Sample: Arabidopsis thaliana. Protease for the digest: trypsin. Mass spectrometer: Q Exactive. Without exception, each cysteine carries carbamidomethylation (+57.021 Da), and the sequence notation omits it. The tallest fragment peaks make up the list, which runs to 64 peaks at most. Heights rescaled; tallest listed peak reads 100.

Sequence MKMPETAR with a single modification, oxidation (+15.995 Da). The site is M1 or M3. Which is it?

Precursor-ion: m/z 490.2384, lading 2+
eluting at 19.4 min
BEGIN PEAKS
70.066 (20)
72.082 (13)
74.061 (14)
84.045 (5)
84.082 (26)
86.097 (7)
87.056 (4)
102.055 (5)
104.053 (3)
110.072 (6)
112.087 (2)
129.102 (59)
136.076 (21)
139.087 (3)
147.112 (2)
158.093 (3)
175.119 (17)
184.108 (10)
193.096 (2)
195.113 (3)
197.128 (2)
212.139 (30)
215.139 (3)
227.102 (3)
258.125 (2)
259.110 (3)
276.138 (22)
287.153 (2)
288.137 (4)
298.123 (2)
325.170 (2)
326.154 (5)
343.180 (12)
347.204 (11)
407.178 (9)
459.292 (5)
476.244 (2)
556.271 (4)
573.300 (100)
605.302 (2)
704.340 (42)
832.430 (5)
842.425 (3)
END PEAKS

With the modification on M1 there is a fit to b2 at 276.138, y6 at 704.340 and y7 at 832.430; with it on M3 there is not. The site is M1, that is, M(ox)KMPETAR.

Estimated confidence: 99%
Peaks accounted for: y5 = 573.300, y6 = 704.340, b2-CH4SO = 212.139, immonium K-NH3 = 84.082, b2 = 276.138, immonium P = 70.066, y1 = 175.119, immonium T = 74.061, b3-CH4SO = 343.180, y3 = 347.204, b3 = 407.178, immonium E = 102.055, y7 = 832.430, immonium E-H2O = 84.045, y5-NH3 = 556.271, b2-NH3 = 259.110, immonium M = 104.053, internal PE = 227.102, y1-NH3 = 158.093, immonium R-NH3 = 112.087, b2-H2O = 258.125, y5²⁺ = 287.153, y4 = 476.244